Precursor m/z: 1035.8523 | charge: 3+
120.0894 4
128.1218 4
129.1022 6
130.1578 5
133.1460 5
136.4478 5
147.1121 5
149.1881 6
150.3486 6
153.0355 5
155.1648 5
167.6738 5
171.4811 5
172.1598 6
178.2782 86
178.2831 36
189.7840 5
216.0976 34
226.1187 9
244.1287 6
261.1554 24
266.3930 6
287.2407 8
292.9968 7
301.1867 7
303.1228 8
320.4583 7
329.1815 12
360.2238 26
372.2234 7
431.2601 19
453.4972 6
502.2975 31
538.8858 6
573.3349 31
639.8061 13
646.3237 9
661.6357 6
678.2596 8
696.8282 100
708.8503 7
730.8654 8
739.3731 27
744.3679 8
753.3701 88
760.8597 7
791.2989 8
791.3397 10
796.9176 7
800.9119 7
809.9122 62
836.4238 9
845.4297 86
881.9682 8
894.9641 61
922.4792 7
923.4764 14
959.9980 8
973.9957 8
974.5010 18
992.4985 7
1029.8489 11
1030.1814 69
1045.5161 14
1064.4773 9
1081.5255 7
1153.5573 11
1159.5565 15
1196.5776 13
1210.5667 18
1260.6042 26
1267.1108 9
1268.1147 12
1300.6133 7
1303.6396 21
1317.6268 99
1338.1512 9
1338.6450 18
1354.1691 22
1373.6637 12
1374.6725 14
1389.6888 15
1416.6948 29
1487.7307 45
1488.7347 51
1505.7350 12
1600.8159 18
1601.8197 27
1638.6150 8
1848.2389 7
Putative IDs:
#1 SGAIATTISHDSHNIIAVGTNDEDIAAAVNK - confident
Monoisotopic mass: 3104.5374 Da
Explained intensity: 69%
Backbone bonds with an ion: 18 of 30
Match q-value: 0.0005
Source protein: Adenine deaminase (adeC, P39761)
Organism: Bacillus subtilis
Neutral mass: 3104.535 Da
Ions assigned: 696.8282 b14(2+), 1317.6268 y13, 753.3701 b15(2+), 845.4297 b17(2+), 1030.1814 precursor-NH3(3+), 809.9122 b16(2+), 894.9641 b18(2+), 1488.7347 y15+i, 1487.7307 y15, 216.0976 b3, 502.2975 y5, 573.3349 y6, 1416.6948 y14, 1601.8197 y16+i, 360.2238 y3, 1260.6042 y12, 261.1554 y2, 431.2601 y4, 974.5010 b20(2+)+i, 1338.6450 b27(2+)+i, 1600.8159 y16, 1210.5667 b24(2+), 1159.5565 y11, 923.4764 b19(2+), 1045.5161 y10, 639.8061 b13(2+), 1373.6637 b28(2+), 1505.7350 b15, 329.1815 b4, 1029.8489 precursor-H2O(3+), 836.4238 b17-H2O(2+), 1338.1512 b27(2+), 1267.1108 b25(2+), 973.9957 b20(2+), 744.3679 y15(2+), 800.9119 y16(2+), 301.1867 a4, 708.8503 y14(2+), 244.1287 y2-NH3, 129.1022 y1-H2O, 147.1121 y1

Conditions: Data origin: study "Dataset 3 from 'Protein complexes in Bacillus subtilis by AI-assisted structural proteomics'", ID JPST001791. Taxon: Bacillus subtilis subsp. subtilis str. 168. In-cell crosslinking mass spectrometry with the cleavable crosslinker DSSO was used to map protein-protein interactions in Bacillus subtilis. For this dataset the soluble proteome of crosslinked cells was separated by protein size exclusion chromatography into pools, each digested, with crosslinked peptides enriched and fractionated by cation exchange and peptide size exclusion chromatography before LC-MS; results were used to validate AlphaFold-Multimer models. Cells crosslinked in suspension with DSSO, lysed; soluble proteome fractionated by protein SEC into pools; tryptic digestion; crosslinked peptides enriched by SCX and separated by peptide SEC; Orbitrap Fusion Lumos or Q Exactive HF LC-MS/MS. Sample conditions: strain: 168; material: cells, soluble proteome; treatment: in-cell crosslinking with DSSO; extract: crosslinked peptides enriched by cation exchange and size exclusion chromatography. Digestion was done with trypsin. Analysis was carried out on Orbitrap Fusion Lumos.